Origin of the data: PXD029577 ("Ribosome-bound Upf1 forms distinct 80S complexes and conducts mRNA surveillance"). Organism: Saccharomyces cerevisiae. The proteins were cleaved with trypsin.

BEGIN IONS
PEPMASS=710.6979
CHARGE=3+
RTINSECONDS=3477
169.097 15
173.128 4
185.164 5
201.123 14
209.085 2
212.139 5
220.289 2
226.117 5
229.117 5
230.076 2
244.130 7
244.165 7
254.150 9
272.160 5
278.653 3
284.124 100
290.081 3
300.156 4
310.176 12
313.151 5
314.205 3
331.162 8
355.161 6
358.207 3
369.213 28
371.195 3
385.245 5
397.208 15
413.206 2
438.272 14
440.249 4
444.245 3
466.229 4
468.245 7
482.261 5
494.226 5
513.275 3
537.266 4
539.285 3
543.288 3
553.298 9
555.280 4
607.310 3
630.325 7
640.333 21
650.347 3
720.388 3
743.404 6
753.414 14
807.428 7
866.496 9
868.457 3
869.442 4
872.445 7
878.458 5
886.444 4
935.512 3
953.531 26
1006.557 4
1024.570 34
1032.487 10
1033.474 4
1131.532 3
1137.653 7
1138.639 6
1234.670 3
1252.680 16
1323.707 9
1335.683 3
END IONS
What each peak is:
- 185.164: a2
- 244.165: y2
- 314.205: a3
- 358.207: y3
- 539.285: b5-H2O
- 543.288: y5
- 630.325: y6
- 743.404: y7
- 753.414: b7-H2O
- 872.445: y8
- 886.444: b8
- 1032.487: y9
- 1131.532: y10
ID: VLENTLTDIVC(+57.02)ELSNANPK
How sure: probable
Modified residues: carbamidomethylation on C11; Chemical formula: C90H152N24O33S; Precursor error: +2.1 ppm; Bond coverage: 9 of 18; Protein: SAGA complex/NuA4 acetyltransferase complex subunit TRA1 (TRA1, P38811); Residues: 1284-1302; Residues the ladder does not order: V1-D8, N15-A16, P18-K19